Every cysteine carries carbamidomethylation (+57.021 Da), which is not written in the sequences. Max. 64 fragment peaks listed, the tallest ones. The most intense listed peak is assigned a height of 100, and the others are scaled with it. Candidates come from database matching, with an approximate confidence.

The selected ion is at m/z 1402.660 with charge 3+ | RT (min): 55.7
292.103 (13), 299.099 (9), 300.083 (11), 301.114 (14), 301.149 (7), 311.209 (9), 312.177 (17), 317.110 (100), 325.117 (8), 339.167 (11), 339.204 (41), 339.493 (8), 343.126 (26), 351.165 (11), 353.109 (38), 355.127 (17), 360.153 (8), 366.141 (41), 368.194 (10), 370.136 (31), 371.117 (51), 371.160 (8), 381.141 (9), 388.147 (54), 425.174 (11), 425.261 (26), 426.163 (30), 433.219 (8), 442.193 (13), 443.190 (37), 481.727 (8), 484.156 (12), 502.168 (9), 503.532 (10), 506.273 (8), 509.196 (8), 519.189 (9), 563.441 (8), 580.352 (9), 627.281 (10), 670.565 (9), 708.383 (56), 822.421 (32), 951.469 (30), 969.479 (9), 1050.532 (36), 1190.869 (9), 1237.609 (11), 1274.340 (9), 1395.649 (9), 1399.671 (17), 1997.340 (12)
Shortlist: {"SNDAMVPIAGIQNGLDVEFDDAEQYIYWVENPGEIHR at M+1": "55%", "SNDAMVPIAGIQN(+0.98)GLDVEFDDAEQYIYWVENPGEIHR": "30%", "none of these": "15%"}
What each peak is, taking the likeliest candidate:
292.103 13 unknown
299.099 9 b3-18
300.083 11 b3-17
301.114 14 internal NDA
301.149 7 unknown
311.209 9 unknown
312.177 17 y2
317.110 100 b3
325.117 8 unknown
339.167 11 unknown
339.204 41 internal PIAG
339.493 8 unknown
343.126 26 unknown
351.165 11 unknown
353.109 38 unknown
355.127 17 unknown
360.153 8 a4
366.141 41 unknown
368.194 10 unknown
370.136 31 b4-18
371.117 51 b4-17
371.160 8 unknown
381.141 9 unknown
388.147 54 b4
425.174 11 unknown
425.261 26 y3
426.163 30 unknown
433.219 8 unknown
442.193 13 unknown
443.190 37 unknown
481.727 8 unknown
484.156 12 unknown
502.168 9 b5-17
503.532 10 unknown
506.273 8 unknown
509.196 8 unknown
519.189 9 b5
563.441 8 unknown
580.352 9 unknown
627.281 10 unknown
670.565 9 unknown
708.383 56 y6
822.421 32 y7
951.469 30 y8
969.479 9 unknown
1050.532 36 y9
1190.869 9 unknown
1237.609 11 unknown
1274.340 9 unknown
1395.649 9 unknown
1399.671 17 y11
1997.340 12 unknown

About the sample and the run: Source species: Homo sapiens. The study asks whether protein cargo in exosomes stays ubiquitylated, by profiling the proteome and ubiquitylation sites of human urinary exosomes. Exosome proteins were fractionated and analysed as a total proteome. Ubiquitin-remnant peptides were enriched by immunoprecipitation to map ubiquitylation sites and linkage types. Conditions of this sample: material: urinary exosomes. Protein cleavage by trypsin. For these spectra the fragmentation method was HCD.